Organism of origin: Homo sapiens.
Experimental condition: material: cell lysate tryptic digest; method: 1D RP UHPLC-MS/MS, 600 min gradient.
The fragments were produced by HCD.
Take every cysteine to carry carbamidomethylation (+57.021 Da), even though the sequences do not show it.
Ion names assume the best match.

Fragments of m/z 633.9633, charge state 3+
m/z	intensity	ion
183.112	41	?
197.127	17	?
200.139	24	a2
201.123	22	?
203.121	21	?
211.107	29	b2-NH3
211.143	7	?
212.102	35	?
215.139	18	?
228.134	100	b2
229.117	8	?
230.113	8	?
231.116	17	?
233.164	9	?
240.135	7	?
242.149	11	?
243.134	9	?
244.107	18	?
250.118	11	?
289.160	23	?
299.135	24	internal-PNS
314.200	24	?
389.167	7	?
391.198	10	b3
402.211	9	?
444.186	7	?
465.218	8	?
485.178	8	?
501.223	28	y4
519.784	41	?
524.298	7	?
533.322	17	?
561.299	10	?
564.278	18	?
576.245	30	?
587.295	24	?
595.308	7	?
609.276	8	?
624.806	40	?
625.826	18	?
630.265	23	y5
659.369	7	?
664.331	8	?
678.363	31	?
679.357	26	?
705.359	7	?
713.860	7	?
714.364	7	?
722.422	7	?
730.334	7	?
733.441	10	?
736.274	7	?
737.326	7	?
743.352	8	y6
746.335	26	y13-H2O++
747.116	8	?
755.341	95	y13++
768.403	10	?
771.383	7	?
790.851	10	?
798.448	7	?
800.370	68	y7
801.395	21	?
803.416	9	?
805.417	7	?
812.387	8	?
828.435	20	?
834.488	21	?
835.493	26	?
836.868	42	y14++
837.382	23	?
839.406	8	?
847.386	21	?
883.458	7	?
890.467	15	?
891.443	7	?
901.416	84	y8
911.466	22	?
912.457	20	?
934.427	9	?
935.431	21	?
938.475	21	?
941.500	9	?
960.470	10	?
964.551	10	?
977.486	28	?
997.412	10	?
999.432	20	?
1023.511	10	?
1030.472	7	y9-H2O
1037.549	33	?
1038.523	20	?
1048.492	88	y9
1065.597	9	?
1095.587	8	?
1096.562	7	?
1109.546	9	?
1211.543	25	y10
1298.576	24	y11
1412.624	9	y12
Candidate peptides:
- LNYPNSYFTGLECGHK | very strong
Precursor error: +3.1 ppm
Explained intensity: 37%
Cleavages seen: 11 of 15
Protein: E3 ubiquitin-protein ligase ARIH1 (ARIH1, Q9Y4X5)
Residues: 191-206
Protein's organism: Homo sapiens
Observed mass: 1898.868 Da
Residues whose order the peaks leave open: L1-N2, C13-K16